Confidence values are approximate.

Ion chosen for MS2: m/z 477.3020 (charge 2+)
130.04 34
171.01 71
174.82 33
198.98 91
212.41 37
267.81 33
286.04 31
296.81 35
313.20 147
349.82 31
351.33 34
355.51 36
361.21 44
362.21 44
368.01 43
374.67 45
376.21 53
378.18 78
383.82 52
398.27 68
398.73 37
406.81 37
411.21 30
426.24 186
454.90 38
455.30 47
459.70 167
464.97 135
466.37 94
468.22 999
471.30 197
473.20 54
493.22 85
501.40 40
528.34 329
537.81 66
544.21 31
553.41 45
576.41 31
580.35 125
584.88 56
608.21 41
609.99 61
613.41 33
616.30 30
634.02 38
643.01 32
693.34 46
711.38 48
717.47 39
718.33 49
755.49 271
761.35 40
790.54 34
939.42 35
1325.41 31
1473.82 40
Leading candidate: VVNLGPNLK (prob. 0.98)
Modifications: none | Elemental formula: C43H76N12O12 | Theoretical neutral mass: 952.5706 Da | Error: +19.8 ppm | Cleavages seen: 5 of 8 | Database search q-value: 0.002 | Source protein: Glycine betaine/proline betaine transport system, substrate-binding protein (dnm_029830, A0A975BK36) | Position in protein: 101-109 | Taxon: Desulfonema magnum | Precursor neutral mass: 952.589 Da | Order taken from the database: N7-K9
Peak assignments:
130.04: y_1-17
198.98: b_2
313.20: b_3
378.18: y_7^2+
398.27: a_4
426.24: b_4
455.30: a_5
466.37: b_5-17
468.22: precursor-18^2+
471.30: y_4
528.34: y_5
580.35: b_6
755.49: y_7
790.54: b_8-17

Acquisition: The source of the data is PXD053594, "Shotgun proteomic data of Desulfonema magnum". The material is from Desulfonema magnum str. Montpellier. Recorded for this sample: material: cells; medium: 4-hydroxybenzoate; extract: whole-cell lysate, in-solution tryptic digest (shotgun). Digestion: trypsin. Which instrument? Bruker Daltonics amaZon series. MS2 resolution: low (0.5 m/z tolerance).